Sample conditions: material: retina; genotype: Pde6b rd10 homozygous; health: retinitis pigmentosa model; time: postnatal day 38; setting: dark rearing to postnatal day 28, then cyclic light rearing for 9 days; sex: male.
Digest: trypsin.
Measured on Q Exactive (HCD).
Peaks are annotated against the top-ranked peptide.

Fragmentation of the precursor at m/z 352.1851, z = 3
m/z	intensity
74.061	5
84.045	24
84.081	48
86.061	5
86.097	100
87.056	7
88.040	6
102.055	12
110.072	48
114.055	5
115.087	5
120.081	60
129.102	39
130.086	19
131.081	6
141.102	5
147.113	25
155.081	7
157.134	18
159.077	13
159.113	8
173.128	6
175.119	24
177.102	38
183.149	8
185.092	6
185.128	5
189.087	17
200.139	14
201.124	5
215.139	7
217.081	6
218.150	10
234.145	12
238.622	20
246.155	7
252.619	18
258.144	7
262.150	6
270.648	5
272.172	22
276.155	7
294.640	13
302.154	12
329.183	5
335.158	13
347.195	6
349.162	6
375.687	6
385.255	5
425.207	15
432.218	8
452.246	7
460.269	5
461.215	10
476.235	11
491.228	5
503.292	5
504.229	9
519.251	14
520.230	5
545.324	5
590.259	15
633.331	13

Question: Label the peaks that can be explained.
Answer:
mz,ion
74.061,y1^2
84.081,imm K-NH3
110.072,imm H
120.081,imm F
129.102,y1-H2O
130.086,y1-NH3
147.113,y1
234.145,y2
252.619,b5^2
302.154,b6^2
349.162,b4-H2O
375.687,b7^2
452.246,y4
476.235,a5
504.229,b5

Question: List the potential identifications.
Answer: HGATHVFASK
Conf.: very high